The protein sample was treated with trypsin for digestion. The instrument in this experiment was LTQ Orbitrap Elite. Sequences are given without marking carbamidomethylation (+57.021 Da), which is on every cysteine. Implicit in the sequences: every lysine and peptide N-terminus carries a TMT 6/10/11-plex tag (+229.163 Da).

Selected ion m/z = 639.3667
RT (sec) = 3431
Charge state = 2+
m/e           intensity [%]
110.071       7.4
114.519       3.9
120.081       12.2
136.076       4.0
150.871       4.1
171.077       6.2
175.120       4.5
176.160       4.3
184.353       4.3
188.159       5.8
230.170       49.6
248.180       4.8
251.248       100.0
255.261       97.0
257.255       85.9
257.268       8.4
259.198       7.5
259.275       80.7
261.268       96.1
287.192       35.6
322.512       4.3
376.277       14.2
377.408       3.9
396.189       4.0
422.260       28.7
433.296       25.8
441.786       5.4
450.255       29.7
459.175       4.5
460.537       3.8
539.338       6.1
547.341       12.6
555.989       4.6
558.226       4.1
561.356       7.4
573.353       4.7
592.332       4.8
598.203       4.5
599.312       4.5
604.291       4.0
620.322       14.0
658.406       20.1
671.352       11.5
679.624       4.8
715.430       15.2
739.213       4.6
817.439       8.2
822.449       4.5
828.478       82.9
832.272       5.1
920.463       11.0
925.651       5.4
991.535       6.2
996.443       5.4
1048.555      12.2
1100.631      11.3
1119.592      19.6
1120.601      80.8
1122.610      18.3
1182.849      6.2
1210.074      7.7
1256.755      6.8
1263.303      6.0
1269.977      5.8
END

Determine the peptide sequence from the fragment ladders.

With a charge of 2+, the precursor at m/z 639.3667 amounts to 1276.719 Da as a neutral molecule.

y ions: C-terminus first, starting mass water plus a proton (19.018):
y1 376.277: +357.259 = K(+229.16)
y2 433.296: +57.019 = G
y3 561.356: +128.060 = Q
y4 658.406: +97.050 = P
y5 715.430: +57.024 = G
y6 828.478: +113.048 = P(+15.99)
y7 991.535: +163.057 = Y
Interval from the last y ion to the full peptide (MH+): 286.19 = G with the terminal +229.16

From the N-terminus, the b series, with one proton (1.007) as its origin:
b1 287.192: +286.185 = G with the terminal +229.16
b2 450.255: +163.063 = Y
b 620.322: +170.067 = an unresolved gap

Record: peptide GYP(+15.99)GPQGK, matched; mass 1276.718 Da, calculated.

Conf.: 0.90
Identified fragments:
136.08 imm. Y
230.17 intact tag
259.20 a1
287.19 b1
376.28 y1
396.19 P(+15.99)GPQ internal
422.26 a2
433.30 y2
450.26 b2
561.36 y3
592.33 a4
620.32 b4
658.41 y4
715.43 y5
828.48 y6
991.54 y7